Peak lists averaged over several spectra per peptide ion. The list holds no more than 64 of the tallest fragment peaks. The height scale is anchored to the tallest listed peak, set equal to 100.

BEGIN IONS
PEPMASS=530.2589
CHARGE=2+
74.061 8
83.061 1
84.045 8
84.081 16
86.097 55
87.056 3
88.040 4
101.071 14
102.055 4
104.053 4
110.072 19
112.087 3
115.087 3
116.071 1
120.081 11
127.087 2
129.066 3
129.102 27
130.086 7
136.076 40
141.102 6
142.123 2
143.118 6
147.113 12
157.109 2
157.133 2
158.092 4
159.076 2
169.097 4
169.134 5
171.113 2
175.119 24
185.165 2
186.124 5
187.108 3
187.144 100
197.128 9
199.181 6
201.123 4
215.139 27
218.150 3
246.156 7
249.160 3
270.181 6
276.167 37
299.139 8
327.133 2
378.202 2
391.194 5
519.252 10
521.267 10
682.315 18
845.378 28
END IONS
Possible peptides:
1. TLYYQN[Deamidated]TR, 0.99
Mods: deamidation on N6
Explained intensity: 68%
Cleavages seen: 6 of 7
From protein: Ribonucleoside-diphosphate reductase 1 subunit alpha (nrdA, P00452)
Protein positions: 728-735
Order not shown by the fragments: T1-L2
Ion assignments:
- a1, 74.061
- Q-NH3 immonium, 84.045
- L/I immonium, 86.097
- Q immonium, 101.071
- R-NH3 immonium, 112.087
- Y immonium, 136.076
- y1-H2O, 157.109
- y1-NH3, 158.092
- y1, 175.119
- a2, 187.144
- b2-H2O, 197.128
- b2, 215.139
- y2, 276.167
- internal YY-CO, 299.139
- internal YY, 327.133
- b3, 378.202
- y3, 391.194
- y4, 519.252
- y5, 682.315
- y6, 845.378

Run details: Species of origin: Escherichia coli. The peptide ions were fragmented by HCD.